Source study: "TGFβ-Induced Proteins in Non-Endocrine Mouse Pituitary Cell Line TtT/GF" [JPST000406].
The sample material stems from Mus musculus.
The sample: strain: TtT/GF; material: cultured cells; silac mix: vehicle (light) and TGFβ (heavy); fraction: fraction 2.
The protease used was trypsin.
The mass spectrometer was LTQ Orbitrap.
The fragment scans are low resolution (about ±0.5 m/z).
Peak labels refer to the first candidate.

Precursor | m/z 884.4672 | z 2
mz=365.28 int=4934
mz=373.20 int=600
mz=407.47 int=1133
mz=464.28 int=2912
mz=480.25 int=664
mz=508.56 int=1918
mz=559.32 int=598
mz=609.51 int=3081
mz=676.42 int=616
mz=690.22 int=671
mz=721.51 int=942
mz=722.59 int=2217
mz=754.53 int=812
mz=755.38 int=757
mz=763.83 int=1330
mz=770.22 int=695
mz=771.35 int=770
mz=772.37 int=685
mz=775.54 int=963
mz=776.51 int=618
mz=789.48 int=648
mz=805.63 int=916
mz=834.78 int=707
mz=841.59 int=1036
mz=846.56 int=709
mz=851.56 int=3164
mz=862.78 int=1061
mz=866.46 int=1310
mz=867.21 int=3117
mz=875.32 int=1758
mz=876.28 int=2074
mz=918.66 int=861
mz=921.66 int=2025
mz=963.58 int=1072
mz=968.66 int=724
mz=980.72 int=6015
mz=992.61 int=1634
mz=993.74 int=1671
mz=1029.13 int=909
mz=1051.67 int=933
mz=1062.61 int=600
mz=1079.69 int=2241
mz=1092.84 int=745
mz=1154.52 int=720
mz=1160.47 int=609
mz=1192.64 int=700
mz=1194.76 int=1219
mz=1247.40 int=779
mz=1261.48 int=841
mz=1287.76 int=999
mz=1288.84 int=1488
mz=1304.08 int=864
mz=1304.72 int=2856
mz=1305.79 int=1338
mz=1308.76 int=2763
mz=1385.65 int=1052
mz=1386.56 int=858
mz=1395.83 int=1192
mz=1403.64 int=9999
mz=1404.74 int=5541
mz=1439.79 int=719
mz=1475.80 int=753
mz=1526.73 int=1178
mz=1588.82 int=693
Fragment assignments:
y3 365.28
y4 464.28
y9 963.58
y10 1062.61
y13 1395.83
b3 373.20
b5 559.32
b12 1304.72
b13 1403.64
y11-NH3 1192.64
b13-H2O 1385.65
parent-H2O^2+ 875.32
b12 M+1 1305.79
b13-H2O M+1 1386.56
b13 M+1 1404.74
Best candidate: C[Carbamidomethyl]LVGEFVSDALLVPDK[Label:13C(6)], 99%
Formula: C73[13C]6H128N18O25S | Calculated mass: 1766.9220 Da | Matched intensity: 36% | Bonds covered: 6 of 15 | Protein: Amyloid-beta precursor protein (App, P12023) | Taxon: Mus musculus | Precursor neutral mass: 1766.920 Da | Stretches of unproven order: C1-V3, G4-E5, S8-L12, P14-K16